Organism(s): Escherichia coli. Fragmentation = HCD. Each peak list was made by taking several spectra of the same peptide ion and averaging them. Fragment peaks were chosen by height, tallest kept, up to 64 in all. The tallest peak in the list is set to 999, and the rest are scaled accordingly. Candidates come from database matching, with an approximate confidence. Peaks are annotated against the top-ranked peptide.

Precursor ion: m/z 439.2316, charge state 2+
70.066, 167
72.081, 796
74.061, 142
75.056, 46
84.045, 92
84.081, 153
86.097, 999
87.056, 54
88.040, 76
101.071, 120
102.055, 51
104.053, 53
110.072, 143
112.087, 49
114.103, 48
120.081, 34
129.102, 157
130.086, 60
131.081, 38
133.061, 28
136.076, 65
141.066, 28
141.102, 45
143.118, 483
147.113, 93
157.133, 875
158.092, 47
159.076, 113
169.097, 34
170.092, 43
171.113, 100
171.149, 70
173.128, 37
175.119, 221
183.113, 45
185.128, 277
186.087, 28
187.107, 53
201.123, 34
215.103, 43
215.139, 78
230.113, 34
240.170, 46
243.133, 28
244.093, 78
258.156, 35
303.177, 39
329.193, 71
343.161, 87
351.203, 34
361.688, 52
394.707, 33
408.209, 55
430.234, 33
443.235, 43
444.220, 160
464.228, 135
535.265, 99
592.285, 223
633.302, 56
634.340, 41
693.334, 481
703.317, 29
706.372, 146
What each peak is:
175.119 → y1+
464.228 → y4+
535.265 → y5+
592.285 → y6+
693.334 → y7+
185.128 → b2+
158.092 → y1-NH3+
258.156 → y2-H2O+
394.707 → y8-H2O++
157.133 → a2+
131.081 → int TG-CO
141.066 → int TG-H2O
159.076 → int TG
186.087 → int GAG
215.139 → int IT
230.113 → int TGA
74.061 → imm. T
86.097 → imm. L/I
104.053 → imm. M
112.087 → imm. R-NH3
Putative peptide: AITGAGMTR - 0.99
Modifications: none
Formula: C35H64N12O12S
Explained intensity: 49%
Source protein: Broad specificity amino-acid racemase YgeA (ygeA, P03813)
Residues: 111-119
Taxon: Escherichia coli